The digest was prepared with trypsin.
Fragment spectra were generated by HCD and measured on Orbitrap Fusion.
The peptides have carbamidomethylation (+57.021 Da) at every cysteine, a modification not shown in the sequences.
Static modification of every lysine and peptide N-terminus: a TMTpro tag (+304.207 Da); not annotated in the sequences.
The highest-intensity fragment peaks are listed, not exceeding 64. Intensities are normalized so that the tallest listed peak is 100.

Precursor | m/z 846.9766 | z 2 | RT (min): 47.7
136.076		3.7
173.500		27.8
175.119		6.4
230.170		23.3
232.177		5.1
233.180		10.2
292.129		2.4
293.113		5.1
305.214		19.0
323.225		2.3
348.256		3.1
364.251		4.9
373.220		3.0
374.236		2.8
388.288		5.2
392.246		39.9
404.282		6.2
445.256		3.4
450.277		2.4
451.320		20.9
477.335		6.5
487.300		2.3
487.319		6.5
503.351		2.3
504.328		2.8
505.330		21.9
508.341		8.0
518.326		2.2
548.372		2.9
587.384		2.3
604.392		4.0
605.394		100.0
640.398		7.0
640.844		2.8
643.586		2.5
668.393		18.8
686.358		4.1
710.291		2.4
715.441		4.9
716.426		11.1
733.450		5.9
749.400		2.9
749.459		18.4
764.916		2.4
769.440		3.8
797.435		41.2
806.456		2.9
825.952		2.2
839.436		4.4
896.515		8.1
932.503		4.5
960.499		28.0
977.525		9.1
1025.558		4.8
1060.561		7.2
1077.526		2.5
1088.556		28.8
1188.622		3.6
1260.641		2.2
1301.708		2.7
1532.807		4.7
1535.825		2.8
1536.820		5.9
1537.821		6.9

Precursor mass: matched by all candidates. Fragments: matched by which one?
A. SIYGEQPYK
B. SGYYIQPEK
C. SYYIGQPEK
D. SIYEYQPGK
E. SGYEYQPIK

Option D, SIYEYQPGK. Matches (b and y ions) = 7 for A, 3 for B, 3 for C, 14 for D and 3 for E.

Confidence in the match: 99%
Ions assigned: {"136.076": "imm(Y)", "292.129": "internal YQ", "293.113": "internal YE", "305.214": "cleaved tag", "364.251": "a1", "392.246": "b1", "451.320": "y1", "477.335": "a2", "487.319": "b2-18", "505.330": "b2", "508.341": "y2", "587.384": "y3-18", "605.394": "y3", "640.398": "a3", "668.393": "b3", "715.441": "y4-18", "716.426": "y4-17", "733.450": "y4", "769.440": "a4", "797.435": "b4", "896.515": "y5", "932.503": "a5", "960.499": "b5", "1025.558": "y6", "1060.561": "a6", "1088.556": "b6", "1188.622": "y7", "1301.708": "y8"}